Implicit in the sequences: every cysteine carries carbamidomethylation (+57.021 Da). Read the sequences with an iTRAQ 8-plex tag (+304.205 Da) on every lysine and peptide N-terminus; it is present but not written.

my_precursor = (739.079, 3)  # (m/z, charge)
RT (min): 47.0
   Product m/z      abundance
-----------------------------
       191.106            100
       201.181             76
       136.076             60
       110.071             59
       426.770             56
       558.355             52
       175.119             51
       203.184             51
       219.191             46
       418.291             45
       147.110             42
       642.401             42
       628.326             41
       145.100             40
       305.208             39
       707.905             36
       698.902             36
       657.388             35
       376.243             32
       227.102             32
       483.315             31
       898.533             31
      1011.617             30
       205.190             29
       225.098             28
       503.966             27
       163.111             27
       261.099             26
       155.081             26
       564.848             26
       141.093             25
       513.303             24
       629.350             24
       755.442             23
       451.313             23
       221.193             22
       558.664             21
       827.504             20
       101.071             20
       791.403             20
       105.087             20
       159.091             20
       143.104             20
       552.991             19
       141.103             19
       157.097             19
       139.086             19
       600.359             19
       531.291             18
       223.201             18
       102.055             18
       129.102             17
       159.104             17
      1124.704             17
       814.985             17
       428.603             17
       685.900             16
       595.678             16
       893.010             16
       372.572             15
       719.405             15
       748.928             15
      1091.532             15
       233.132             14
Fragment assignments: 175.12: y1 +R | 827.50: y4 +GYK | 898.53: y5 +A | 1011.62: y6 +L | 1124.70: y7 +I | 748.93: y10++ +NEE | 418.29: b1 +I | 719.41: b3 +WD | 1091.53: b6 +NEE | 102.06: immonium E | 136.08: immonium Y | 159.09: immonium W
Putative peptide: IWDNEEILAGYKR - confident, 99%
PTMs: only the fixed ones | Elemental formula: C87[13C]14H159N25[15N]2O28 | Calculated monoisotopic mass: 2214.2258 Da | Protein match: Asparagine--tRNA ligase, cytoplasmic (NARS1, A0A452F919) | Protein positions: 490-502 | Species: Capra hircus | Measured neutral mass: 2214.215 Da

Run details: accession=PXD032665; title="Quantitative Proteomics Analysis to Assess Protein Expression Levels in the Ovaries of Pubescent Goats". Sample: Capra hircus. Recorded for this sample: strain: Anhui white goat; material: ovary; itraq mix: prepubertal and pubertal ovaries. Proteolysis was carried out with trypsin. Instrument for these spectra: Q Exactive HF.